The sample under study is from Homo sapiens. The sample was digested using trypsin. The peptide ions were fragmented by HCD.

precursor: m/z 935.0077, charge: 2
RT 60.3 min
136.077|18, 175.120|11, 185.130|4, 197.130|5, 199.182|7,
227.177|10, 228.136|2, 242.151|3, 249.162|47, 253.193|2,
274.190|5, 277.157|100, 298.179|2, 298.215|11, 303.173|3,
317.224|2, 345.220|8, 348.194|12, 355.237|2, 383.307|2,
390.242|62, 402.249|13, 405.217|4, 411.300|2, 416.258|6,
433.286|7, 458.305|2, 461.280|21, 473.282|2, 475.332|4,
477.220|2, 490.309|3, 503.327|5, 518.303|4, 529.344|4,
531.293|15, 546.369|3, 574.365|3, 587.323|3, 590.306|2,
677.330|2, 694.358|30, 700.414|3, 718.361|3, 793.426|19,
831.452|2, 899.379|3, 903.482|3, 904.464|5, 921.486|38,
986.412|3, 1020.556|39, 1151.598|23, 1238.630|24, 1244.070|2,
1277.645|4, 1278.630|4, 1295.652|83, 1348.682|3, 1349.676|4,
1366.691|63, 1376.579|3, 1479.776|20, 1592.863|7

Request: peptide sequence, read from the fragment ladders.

The precursor, m/z 935.0077 with charge state 2+, has neutral mass 1868.001 Da.

Reading the y ions from the C-terminus, with water plus a proton (19.018) as the start:
y1 175.120: +156.102 = R
y2 274.190: +99.070 = V
y3 402.249: +128.059 = Q
y4 531.293: +129.044 = E
y5 694.358: +163.065 = Y
y6 793.426: +99.068 = V
y7 921.486: +128.060 = Q
y8 1020.556: +99.070 = V
y9 1151.598: +131.042 = M
y10 1238.630: +87.032 = S
y11 1295.652: +57.022 = G
y12 1366.691: +71.039 = A
y13 1479.776: +113.085 = L/I
y14 1592.863: +113.087 = L/I
MH+ minus the last y ion: 276.15 = a gap (could be L/I + Y, in either order)

Take a proton (1.007) as the start and read the b series from the N-terminus:
b2 277.157: +276.150 = a gap (could be L/I + Y, in either order)
b3 390.242: +113.085 = L/I
b4 503.327: +113.085 = L/I
b5 574.365: +71.038 = A

Sequence with mass gaps: [276.150]LLAGSMVQVYEQVR. Mass does not tell L from I, so L stands for either.

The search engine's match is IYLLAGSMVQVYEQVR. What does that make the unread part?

276.150: IY, 276.147 by calculation
Total: 1867.987 Da calculated, 1868.001 Da from the precursor.

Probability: 99%
Identified fragments:
175.120	y1 +R
274.190	y2 +V
402.249	y3 +Q
531.293	y4 +E
694.358	y5 +Y
793.426	y6 +V
921.486	y7 +Q
1020.556	y8 +V
1151.598	y9 +M
1238.630	y10 +S
1295.652	y11 +G
1366.691	y12 +A
1479.776	y13 +L
1592.863	y14 +L
277.157	b2 +IY
390.242	b3 +L
503.327	b4 +L
574.365	b5 +A
677.330	y5-17
903.482	y7-18
904.464	y7-17
1277.645	y11-18
1278.630	y11-17
1348.682	y12-18
700.414	b7-18
831.452	b8-18
249.162	a2
475.332	a4
546.369	a5
185.130	internal LA
199.182	internal LL-28
227.177	internal LL
228.136	internal VQ
242.151	internal LAG
298.215	internal LLA
355.237	internal LLAG
461.280	internal YLLA
136.077	immonium Y
1349.676	y12-18 13C